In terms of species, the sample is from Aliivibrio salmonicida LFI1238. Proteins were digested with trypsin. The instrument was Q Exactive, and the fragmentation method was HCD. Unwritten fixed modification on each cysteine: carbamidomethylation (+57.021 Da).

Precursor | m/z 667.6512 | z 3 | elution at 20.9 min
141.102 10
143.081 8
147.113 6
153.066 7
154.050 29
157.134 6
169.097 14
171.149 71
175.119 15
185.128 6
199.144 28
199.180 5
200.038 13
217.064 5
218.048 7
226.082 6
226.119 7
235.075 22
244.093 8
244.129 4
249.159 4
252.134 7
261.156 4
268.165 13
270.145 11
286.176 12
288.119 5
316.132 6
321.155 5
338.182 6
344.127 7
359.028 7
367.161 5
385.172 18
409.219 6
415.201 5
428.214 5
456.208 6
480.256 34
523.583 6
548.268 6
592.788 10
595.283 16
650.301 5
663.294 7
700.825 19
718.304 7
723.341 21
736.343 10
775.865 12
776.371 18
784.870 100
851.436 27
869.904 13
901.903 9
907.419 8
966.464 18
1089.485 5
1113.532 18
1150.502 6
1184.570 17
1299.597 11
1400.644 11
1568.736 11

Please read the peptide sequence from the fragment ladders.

Precursor: m/z 667.6512; charge: 3+; neutral mass: 1999.932 Da.

Starting from water plus a proton (19.018), the y series reads from the C-terminus:
y1 175.119: +156.101 = R
y2 338.182: +163.063 = Y
y3 409.219: +71.037 = A
y4 480.256: +71.037 = A
y5 595.283: +115.027 = D
y6 723.341: +128.058 = Q
y7 851.436: +128.095 = K
y8 966.464: +115.028 = D
y9 1113.532: +147.068 = F
y10 1184.570: +71.038 = A
y11 1299.597: +115.027 = D
y12 1400.644: +101.047 = T
y14 1568.736: +168.092 = a gap that fits A + P (order open)
What is left from the last y ion to MH+: 432.20 = residues left unassigned

b series, N-terminal residue first, counted from a proton (1.007):
b2 199.144: +198.137 = maybe V + V
b3 286.176: +87.032 = S
b 1150.502: +864.326 = residues left unassigned

Between the cleavages of b 286.176 and y 1568.736, by the precursor mass: 147.03 = M(+15.99)

So far the sequence reads <gap 198.137>SM[+15.9949]<gap 168.092>TDAFDKQDAAYR, with masses in place of the unread parts.

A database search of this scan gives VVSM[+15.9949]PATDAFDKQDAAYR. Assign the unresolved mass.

VV weighs 198.137, for the gap of 198.137.
PA weighs 168.090, for the gap of 168.092.
The peptide's calculated mass is 1999.931 Da.

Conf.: high, 99%
Assignments:
ion	m/z
internal PA-CO	141.10
internal AA	143.08
internal PA	169.10
a2	171.15
y1	175.12
b2	199.14
internal SM[+15.9949]-H2O	217.06
internal SM[+15.9949]	235.08
internal QD	244.09
internal DK	244.13
internal PAT-H2O	252.13
b3-H2O	268.17
internal PAT	270.15
b3	286.18
internal ATD	288.12
internal M[+15.9949]PA	316.13
y2-NH3	321.16
y2	338.18
internal PATD	385.17
y3	409.22
b4-H2O	415.20
internal PATDA	456.21
y4	480.26
y9-H2O^2+	548.27
y10^2+	592.79
y5	595.28
y11^2+	650.30
y12^2+	700.83
y6	723.34
y13^2+	736.34
y14-H2O^2+	775.87
y14-H2O^2+ iso1	776.37
y14^2+	784.87
y7	851.44
y16-CH4SO^2+	869.90
y16^2+	901.90
y8	966.46
y9	1113.53
b11	1150.50
y10	1184.57
y11	1299.60
y12	1400.64
y14	1568.74